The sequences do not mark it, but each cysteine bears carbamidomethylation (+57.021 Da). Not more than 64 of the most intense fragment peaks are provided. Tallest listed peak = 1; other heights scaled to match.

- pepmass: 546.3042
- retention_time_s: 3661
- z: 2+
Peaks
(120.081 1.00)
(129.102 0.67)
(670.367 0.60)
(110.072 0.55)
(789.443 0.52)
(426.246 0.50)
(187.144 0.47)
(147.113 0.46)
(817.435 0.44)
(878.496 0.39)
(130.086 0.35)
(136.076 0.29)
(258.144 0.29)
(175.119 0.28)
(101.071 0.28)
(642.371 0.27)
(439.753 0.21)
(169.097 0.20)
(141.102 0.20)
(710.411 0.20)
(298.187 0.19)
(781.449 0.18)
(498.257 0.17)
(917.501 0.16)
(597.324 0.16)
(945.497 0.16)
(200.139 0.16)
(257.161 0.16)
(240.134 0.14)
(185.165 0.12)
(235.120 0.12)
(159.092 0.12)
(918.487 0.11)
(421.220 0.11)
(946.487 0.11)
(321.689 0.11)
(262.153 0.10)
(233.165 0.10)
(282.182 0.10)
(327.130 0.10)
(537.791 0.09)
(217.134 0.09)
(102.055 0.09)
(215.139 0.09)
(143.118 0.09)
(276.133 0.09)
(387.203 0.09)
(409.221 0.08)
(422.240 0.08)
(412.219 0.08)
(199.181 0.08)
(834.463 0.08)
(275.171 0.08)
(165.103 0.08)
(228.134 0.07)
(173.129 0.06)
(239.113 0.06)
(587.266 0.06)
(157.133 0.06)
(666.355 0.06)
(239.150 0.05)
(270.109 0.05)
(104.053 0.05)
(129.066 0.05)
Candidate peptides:
* (+27.99)-LRQPFFQK	75%
Annotated peaks: imm. F at 120.081 | y1-H2O at 129.102 | b5 at 670.367 | a6 at 789.443 | b3 at 426.246 | y1 at 147.113 | b6 at 817.435 | y1-NH3 at 130.086 | y2-NH3 at 258.144 | imm. Q at 101.071 | a5 at 642.371 | b2 at 298.187 | a7 at 917.501 | b7 at 945.497 | y2-H2O at 257.161 | b4++ at 262.153 | p-NH3++ at 537.791 | b6++ at 409.221 | y3 at 422.240 | y2 at 275.171 | y5 at 666.355

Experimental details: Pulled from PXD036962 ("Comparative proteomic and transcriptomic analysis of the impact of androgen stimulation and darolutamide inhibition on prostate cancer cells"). The sample material stems from Homo sapiens. The protein sample was treated with trypsin for digestion. Tandem mass spectra were obtained on Q Exactive Plus by means of HCD fragmentation.